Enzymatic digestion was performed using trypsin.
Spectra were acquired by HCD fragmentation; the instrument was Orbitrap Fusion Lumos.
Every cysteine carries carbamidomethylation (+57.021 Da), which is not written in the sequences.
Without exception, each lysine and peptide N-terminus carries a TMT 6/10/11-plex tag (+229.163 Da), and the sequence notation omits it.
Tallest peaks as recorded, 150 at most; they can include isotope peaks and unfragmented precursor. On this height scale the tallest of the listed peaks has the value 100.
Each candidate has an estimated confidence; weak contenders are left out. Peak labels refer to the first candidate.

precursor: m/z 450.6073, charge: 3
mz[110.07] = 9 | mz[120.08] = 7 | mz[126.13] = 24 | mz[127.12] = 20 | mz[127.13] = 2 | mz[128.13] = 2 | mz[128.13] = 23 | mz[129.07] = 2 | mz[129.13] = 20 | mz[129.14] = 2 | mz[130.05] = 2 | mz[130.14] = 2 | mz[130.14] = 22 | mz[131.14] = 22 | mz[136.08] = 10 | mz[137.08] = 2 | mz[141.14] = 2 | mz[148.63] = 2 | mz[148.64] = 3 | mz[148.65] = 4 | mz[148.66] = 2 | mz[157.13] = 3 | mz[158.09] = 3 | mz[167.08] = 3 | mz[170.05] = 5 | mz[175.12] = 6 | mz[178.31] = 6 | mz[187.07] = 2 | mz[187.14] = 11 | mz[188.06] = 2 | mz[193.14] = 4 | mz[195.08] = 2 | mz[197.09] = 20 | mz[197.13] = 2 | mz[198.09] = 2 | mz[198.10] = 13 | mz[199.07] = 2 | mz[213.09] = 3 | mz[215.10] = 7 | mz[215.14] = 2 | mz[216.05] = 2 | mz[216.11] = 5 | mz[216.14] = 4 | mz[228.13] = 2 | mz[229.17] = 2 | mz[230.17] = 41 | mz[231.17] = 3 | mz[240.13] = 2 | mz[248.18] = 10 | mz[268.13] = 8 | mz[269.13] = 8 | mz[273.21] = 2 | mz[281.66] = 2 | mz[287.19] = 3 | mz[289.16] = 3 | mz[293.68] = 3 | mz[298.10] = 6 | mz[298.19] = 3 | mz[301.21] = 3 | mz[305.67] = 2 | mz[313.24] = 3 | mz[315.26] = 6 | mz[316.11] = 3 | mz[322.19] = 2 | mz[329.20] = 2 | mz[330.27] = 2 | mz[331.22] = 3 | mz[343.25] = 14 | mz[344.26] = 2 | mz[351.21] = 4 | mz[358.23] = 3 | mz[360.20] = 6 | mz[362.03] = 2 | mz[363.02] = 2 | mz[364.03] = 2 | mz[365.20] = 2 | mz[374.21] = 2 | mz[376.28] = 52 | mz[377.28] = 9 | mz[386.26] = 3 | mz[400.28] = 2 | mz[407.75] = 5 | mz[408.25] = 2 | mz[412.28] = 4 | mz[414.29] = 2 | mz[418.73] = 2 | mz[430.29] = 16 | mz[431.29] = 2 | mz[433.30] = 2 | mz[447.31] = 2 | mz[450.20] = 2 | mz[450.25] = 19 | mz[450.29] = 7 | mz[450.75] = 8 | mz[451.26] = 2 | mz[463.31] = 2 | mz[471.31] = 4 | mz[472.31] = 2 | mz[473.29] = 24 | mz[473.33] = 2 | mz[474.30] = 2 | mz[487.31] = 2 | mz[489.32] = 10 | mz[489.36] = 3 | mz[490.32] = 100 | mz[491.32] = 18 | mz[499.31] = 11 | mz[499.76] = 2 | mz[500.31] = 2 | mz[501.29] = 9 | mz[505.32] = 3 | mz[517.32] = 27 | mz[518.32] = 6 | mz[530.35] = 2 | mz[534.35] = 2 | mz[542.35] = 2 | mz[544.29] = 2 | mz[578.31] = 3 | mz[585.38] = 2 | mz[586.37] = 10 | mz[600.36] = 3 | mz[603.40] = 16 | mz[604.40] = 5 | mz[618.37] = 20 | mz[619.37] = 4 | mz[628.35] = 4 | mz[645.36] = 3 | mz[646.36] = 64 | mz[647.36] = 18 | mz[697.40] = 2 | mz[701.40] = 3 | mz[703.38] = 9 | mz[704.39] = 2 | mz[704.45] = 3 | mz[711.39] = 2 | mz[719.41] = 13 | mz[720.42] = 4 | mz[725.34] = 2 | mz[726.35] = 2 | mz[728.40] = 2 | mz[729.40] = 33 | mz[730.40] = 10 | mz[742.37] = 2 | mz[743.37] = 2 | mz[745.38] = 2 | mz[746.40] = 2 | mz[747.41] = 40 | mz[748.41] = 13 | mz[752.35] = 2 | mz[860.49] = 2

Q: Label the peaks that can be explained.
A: 376.28 [y(1)]; 490.32 [y(2)]; 603.40 [y(3)]; 704.45 [y(4)]; 343.25 [b(1)]; 430.29 [b(2)]; 517.32 [b(3)]; 646.36 [b(4)]; 747.41 [b(5)]; 860.49 [b(6)]; 472.31 [y(2)-H2O]; 473.29 [y(2)-NH3]; 412.28 [b(2)-H2O]; 499.31 [b(3)-H2O]; 628.35 [b(4)-H2O]; 729.40 [b(5)-H2O]; 315.26 [a(1)]; 489.32 [a(3)]; 618.37 [a(4)]; 719.41 [a(5)]; 187.14 [int(TL-CO)]; 197.13 [int(TL-H2O)]; 215.14 [int(TL)]; 228.13 [int(LN)]; 230.17 [tag ion]; 126.13 [reporter ion]; 127.12 [reporter ion]; 127.13 [reporter ion]; 128.13 [reporter ion]; 128.13 [reporter ion]; 129.13 [reporter ion]; 129.14 [reporter ion]; 130.14 [reporter ion]; 130.14 [reporter ion]; 131.14 [reporter ion]; 231.17 [tag ion isotope]; 344.26 [b(1) isotope]; 377.28 [y(1) isotope]; 431.29 [b(2) isotope]; 474.30 [y(2)-NH3 isotope]; 491.32 [y(2) isotope]; 500.31 [b(3)-H2O isotope]; 518.32 [b(3) isotope]; 604.40 [y(3) isotope]; 619.37 [a(4) isotope]; 647.36 [b(4) isotope]; 720.42 [a(5) isotope]; 730.40 [b(5)-H2O isotope]; 748.41 [b(5) isotope]

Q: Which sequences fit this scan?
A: LSSETLNK
Probability: 0.99